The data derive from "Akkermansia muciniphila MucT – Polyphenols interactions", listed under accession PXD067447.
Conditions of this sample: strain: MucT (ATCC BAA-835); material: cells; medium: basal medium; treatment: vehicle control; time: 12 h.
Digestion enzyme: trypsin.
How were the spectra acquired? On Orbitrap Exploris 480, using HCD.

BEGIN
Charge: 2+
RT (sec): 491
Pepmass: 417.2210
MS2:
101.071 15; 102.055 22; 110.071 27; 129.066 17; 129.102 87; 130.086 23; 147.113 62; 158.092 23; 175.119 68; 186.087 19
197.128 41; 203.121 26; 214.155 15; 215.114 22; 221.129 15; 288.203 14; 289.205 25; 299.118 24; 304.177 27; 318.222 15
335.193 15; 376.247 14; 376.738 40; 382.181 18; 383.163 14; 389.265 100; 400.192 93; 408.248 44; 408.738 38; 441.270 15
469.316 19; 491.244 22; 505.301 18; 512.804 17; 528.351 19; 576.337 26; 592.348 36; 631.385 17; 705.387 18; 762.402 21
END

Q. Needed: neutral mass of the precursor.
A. The calculation (m/z − 1.00728) × 2 returns 832.427 Da.

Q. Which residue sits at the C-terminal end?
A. The residue is lysine (K).

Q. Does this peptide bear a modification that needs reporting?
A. No.

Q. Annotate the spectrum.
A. a2 at 101.071, imm. E at 102.055, b2 at 129.066, y1-H2O at 129.102, y1-NH3 at 130.086, y1 at 147.113, y3 at 335.193, y5 at 505.301, y6 at 576.337, y7 at 705.387, y8 at 762.402

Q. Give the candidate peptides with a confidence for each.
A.
1. AGEAGISTK [0.99]

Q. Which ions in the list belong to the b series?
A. b2.

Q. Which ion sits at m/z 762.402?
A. At m/z 762.402: y8, corresponding to the last 8 residues (GEAGISTK), charge 1+.